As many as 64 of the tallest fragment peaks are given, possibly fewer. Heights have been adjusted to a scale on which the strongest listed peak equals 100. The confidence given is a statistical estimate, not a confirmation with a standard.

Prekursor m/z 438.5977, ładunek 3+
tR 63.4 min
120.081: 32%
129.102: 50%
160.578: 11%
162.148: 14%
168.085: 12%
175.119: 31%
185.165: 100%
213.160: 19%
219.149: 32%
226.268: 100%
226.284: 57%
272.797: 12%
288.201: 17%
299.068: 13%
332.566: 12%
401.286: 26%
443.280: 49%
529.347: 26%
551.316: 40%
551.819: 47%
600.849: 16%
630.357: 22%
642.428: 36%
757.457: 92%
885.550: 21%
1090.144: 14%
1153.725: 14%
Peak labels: 175.12 = y1 +R | 288.20 = y2 +I | 401.29 = y3 +L | 529.35 = y4 +Q | 642.43 = y5 +L | 757.46 = y6 +D | 885.55 = y7 +K | 443.28 = y7(2+) | 551.32 = y9(2+) +TD | 600.85 = y10(2+) +V | 213.16 = b2 +LV | 185.17 = a2 | 551.82 = y9(2+) isotope
What it could be:
#1 LVTDKDLQLIR	99%
Calculated monoisotopic mass: 1312.7715 Da
Matched intensity: 57%
Organism: Chlamydomonas reinhardtii
Order not shown by the fragments: T3-D4

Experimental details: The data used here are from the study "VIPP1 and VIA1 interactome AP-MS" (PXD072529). Species in the dataset: Synechocystis sp. PCC 6803 and Chlamydomonas reinhardtii. The study identifies interaction partners of the chloroplast protein VIA1 and the thylakoid remodelling factor VIPP1, using FLAG and anti-VIPP1 co-immunoprecipitation with mass spectrometry in Chlamydomonas reinhardtii under standard and high light, in wild type and via1 backgrounds, with bead-only or untagged controls. A FLAG IP of a tagged VIA1 ortholog in Synechocystis sp. PCC 6803 tests conservation. Recorded for this sample: extract: co-immunoprecipitation eluate, in-gel trypsin digest. Proteolytic enzyme: trypsin. Method used for fragmentation: HCD.